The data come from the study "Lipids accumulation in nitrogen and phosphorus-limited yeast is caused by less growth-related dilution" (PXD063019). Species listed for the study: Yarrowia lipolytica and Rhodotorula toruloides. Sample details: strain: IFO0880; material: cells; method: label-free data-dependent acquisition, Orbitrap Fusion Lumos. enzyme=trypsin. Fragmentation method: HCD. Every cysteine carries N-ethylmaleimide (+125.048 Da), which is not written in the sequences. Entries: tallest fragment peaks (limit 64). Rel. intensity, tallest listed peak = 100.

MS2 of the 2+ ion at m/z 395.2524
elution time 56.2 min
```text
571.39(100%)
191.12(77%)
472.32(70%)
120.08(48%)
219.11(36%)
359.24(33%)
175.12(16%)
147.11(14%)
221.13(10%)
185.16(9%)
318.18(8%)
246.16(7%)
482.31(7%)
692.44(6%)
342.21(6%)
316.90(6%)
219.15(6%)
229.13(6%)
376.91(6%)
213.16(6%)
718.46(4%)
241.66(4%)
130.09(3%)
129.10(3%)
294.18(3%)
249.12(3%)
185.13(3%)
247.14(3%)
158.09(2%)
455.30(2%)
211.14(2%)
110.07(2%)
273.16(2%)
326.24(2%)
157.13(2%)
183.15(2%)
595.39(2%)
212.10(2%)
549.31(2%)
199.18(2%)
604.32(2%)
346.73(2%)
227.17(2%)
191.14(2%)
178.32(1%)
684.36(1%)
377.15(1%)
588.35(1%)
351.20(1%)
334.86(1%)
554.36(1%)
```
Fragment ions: y1 +R at 175.12 | y2 +A at 246.16 | y3 +L at 359.24 | y4 +I at 472.32 | y5 +V at 571.39 | y6 +F at 718.46 | b2 +AF at 219.11 | b3 +V at 318.18 | y1-NH3 at 158.09 | y2-NH3 at 229.13 | y3-NH3 at 342.21 | y4-NH3 at 455.30 | y5-NH3 at 554.36 | a2 at 191.12 | int(LA-CO) at 157.13 | int(LA) at 185.13 | int(VI-CO) at 185.16 | int(IL-CO) at 199.18 | int(VI) at 213.16 | int(FV-CO) at 219.15 | int(IL) at 227.17 | int(FV) at 247.14 | int(VIL) at 326.24 | imm F at 120.08
Best match: AFVILAR - 0.50; or AFVLLAR - 0.50
These differ only by I and L, which have the same mass.
Observed mass: 788.490 Da